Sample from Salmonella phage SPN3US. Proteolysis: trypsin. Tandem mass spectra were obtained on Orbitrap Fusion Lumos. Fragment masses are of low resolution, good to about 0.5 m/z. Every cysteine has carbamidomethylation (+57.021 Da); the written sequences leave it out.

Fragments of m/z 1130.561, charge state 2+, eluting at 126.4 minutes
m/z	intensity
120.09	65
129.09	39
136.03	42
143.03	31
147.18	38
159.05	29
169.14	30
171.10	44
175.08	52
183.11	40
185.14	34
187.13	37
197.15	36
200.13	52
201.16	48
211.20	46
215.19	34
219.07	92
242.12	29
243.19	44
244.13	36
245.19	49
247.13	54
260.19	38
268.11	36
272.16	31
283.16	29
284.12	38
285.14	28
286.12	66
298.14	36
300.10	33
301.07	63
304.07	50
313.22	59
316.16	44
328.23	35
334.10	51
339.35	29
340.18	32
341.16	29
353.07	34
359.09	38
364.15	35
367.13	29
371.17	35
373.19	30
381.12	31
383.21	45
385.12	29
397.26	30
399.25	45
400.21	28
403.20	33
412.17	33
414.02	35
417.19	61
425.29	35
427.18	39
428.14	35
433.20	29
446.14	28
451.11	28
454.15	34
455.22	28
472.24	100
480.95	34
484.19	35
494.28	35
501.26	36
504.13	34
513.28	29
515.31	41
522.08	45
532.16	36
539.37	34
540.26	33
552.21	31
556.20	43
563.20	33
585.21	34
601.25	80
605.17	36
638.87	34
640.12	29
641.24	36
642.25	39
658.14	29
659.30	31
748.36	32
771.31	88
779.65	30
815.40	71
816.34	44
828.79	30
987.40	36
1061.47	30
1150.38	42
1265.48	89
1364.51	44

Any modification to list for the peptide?
Negative.

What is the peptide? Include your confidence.
FVSTDFAQVDYTDAVAILER
How sure: secure, 99%

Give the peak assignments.
immonium Y = 136.03 | y(1) = 175.08 | a(2) = 219.07 | b(2) = 247.13 | y(2) = 304.07 | b(3) = 334.10 | y(3) = 417.19 | y(4)-NH3 = 513.28 | b(5)-H2O = 532.16 | y(5) = 601.25 | y(7) = 771.31 | y(9) = 987.40 | y(11) = 1265.48 | y(12) = 1364.51

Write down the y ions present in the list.
y1, y2, y3, y5, y7, y9, y11 and y12.

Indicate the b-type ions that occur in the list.
b2 and b3.

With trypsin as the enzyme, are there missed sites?
No missed sites.